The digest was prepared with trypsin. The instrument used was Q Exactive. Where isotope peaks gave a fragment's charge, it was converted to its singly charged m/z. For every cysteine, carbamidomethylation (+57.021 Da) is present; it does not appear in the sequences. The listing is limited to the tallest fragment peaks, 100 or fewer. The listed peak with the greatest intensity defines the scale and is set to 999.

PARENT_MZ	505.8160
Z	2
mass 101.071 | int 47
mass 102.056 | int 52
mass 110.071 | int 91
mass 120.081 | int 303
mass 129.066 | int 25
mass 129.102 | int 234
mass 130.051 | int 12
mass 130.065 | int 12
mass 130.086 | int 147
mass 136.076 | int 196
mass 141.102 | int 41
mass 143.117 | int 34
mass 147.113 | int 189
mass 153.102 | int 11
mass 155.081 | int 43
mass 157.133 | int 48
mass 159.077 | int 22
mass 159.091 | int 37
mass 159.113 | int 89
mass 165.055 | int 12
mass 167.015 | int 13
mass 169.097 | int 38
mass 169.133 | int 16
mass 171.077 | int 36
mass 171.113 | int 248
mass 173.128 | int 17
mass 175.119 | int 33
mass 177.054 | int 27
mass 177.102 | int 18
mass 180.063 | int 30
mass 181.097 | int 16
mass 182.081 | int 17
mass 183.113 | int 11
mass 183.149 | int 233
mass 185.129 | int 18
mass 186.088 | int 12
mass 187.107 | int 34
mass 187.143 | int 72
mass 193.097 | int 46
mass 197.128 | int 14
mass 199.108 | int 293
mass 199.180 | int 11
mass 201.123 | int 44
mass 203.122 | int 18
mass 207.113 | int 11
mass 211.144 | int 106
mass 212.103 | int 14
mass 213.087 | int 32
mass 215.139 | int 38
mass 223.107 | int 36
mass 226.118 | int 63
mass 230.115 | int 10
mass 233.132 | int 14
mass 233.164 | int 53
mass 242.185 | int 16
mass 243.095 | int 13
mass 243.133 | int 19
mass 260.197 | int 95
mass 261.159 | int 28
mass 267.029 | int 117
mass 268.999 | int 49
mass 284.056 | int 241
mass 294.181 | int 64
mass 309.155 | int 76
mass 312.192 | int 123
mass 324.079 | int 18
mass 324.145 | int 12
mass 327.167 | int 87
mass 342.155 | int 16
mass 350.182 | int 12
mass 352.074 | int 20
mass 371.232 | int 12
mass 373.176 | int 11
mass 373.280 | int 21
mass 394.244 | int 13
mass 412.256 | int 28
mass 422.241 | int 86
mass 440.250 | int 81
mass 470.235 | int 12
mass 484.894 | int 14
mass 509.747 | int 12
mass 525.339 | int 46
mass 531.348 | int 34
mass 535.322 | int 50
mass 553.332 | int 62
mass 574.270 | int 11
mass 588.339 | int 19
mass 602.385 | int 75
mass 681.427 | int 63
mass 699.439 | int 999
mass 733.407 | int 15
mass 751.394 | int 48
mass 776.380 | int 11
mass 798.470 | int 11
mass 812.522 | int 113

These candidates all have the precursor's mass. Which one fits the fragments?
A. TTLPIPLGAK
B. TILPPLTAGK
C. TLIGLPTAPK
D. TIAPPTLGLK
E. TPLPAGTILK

E, sequence TPLPAGTILK. Tally of matched b and y ions: 1 for A, 2 for B, 2 for C, 4 for D and 9 for E.

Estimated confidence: 99%
Marked peaks: y7 = 699.439, b2 = 199.108, a2 = 171.113, y1-H2O = 129.102, int. PL-CO = 183.149, y1 = 147.113, y1-NH3 = 130.086, b3 = 312.192, y8 = 812.522, int. PL = 211.144, y2 = 260.197, int. PAGT = 327.167, int. PAGTI = 440.250, y6 = 602.385, int. TI-CO = 187.143, b3-H2O = 294.181, int. PAG = 226.118, y7-H2O = 681.427, int. PAGTIL = 553.332, int. AG-CO = 101.071, int. PA-CO = 141.102, int. PA = 169.097, int. TI = 215.139, y5 = 531.348, int. AG = 129.066, int. GT = 159.077, y3 = 373.280, b2-H2O = 181.097, y2-H2O = 242.185, int. AGT-H2O = 212.103, int. TI-H2O = 197.128, int. AGT = 230.115